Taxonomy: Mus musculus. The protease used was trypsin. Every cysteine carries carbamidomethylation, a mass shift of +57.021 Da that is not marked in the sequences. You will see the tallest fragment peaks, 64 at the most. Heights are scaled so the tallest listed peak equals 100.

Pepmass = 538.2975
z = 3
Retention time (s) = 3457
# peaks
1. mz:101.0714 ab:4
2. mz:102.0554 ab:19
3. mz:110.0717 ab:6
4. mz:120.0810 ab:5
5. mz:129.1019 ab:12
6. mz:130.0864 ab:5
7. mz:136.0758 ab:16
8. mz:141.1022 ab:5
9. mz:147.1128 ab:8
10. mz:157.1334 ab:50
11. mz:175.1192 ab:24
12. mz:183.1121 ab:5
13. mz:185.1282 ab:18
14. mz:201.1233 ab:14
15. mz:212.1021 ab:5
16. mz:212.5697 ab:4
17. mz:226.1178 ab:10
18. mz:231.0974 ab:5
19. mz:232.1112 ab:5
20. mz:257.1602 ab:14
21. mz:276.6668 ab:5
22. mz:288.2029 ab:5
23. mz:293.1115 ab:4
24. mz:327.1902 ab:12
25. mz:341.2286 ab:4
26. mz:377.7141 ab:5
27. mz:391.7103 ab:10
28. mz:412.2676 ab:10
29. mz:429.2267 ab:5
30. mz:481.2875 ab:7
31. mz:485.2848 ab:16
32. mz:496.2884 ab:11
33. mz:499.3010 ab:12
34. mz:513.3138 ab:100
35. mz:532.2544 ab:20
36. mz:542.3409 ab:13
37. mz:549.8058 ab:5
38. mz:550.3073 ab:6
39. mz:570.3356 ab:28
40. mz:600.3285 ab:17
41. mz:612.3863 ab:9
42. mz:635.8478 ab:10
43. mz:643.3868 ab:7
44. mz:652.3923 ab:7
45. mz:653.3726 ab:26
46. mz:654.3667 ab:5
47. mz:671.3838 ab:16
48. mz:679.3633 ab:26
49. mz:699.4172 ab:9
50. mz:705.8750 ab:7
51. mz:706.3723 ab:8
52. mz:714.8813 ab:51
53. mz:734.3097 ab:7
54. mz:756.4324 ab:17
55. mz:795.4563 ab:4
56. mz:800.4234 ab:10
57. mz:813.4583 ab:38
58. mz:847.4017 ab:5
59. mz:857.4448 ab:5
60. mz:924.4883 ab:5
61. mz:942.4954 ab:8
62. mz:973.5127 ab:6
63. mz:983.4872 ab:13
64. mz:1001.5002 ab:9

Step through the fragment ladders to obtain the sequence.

Precursor m/z 538.2975, charge 3+, neutral mass 1611.871 Da.

y ladder, read from the C-terminal end, beginning with water plus a proton (19.018):
y1 175.1192: +156.1014 = R
y2 288.2029: +113.0837 = L/I
y4 513.3138: +225.1109 = tentatively P + Q, order unknown
y5 612.3863: +99.0725 = V
y6 699.4172: +87.0309 = S
y7 756.4324: +57.0152 = G
y8 813.4583: +57.0259 = G
y9 942.4954: +129.0371 = E
Gap from the last y ion to MH+: 670.38 = unidentified residues

Here is the b series, read from the N-terminus and starting from a proton (1.007):
b 341.2286: +340.2213 = unidentified residues
b 412.2676: +71.0390 = A
b 499.3010: +87.0334 = S
b 570.3356: +71.0346 = A
b 671.3838: +101.0482 = T
b 800.4234: +129.0396 = E
b 857.4448: +57.0214 = G
b 1001.5002: +144.0554 = tentatively G + S, order unknown

Combined: {340.2213}ASATEGGSV{225.1109}LR. These steps give only the mass of each gap. I and L are not distinguished.

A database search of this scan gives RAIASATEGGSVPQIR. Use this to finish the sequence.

- RAI: calculated 340.222, observed 340.2213
- PQ: calculated 225.111, observed 225.1109
Its calculated mass is 1611.869 Da, and the precursor gives 1611.871.

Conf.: 99%
Fragment annotation: 101.0714 imm Q; 102.0554 imm E; 157.1334 internal-AI-CO; 175.1192 y(1); 185.1282 internal-AI; 226.1178 internal-PQ; 231.0974 internal-TE; 257.1602 y(4)^2+; 276.6668 b(6)-H2O^2+; 288.2029 y(2); 327.1902 b(7)-H2O^2+; 341.2286 b(3); 391.7103 b(8)-H2O^2+; 412.2676 b(4); 429.2267 b(9)^2+; 481.2875 b(5)-H2O; 496.2884 y(4)-NH3; 499.3010 b(5); 513.3138 y(4); 542.3409 a(6); 570.3356 b(6); 612.3863 y(5); 643.3868 a(7); 653.3726 b(7)-H2O; 671.3838 b(7); 699.4172 y(6); 756.4324 y(7); 795.4563 y(8)-H2O; 800.4234 b(8); 813.4583 y(8); 857.4448 b(9); 924.4883 y(9)-H2O; 942.4954 y(9); 983.4872 b(11)-H2O; 1001.5002 b(11)